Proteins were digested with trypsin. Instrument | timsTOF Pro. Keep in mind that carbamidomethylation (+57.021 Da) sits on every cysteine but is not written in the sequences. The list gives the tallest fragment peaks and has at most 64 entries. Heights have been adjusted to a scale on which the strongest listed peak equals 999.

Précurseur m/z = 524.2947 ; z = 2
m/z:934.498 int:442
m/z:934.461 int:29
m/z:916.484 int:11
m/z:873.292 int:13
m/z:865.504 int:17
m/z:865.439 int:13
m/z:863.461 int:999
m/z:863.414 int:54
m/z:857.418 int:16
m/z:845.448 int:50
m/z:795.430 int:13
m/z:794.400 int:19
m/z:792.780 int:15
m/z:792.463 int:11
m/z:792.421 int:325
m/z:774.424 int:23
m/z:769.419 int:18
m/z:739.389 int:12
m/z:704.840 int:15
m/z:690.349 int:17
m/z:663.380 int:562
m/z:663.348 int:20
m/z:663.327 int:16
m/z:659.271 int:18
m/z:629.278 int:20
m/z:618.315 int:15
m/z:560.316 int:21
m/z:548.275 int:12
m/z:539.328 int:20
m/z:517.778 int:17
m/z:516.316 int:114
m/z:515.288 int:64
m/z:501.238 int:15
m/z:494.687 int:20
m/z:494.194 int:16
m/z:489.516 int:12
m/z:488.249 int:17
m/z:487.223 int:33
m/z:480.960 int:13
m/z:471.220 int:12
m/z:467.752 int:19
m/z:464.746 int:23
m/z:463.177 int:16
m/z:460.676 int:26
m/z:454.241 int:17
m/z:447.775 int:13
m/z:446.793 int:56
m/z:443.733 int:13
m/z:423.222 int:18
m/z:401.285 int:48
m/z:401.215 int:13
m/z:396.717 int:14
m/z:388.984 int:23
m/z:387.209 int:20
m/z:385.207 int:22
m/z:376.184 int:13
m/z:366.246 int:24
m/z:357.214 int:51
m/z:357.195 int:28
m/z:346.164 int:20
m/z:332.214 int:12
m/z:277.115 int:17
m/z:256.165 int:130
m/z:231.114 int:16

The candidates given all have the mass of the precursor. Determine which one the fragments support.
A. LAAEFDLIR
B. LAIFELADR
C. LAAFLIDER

Best fit: A
Ion types: b and y; matched: 10 for A, 3 for B and 7 for C.

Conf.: 0.99
Peak labels:
256.17	b(3)
277.12	internal EF
357.21	a(4)
376.18	internal FDL
385.21	b(4)
396.72	y(6)^2
401.29	y(3)
463.18	internal AEFD
467.75	y(8)^2
515.29	prec-H2O^2
516.32	y(4)
663.38	y(5)
792.42	y(6)
845.45	y(7)-H2O
863.46	y(7)
916.48	y(8)-H2O
934.50	y(8)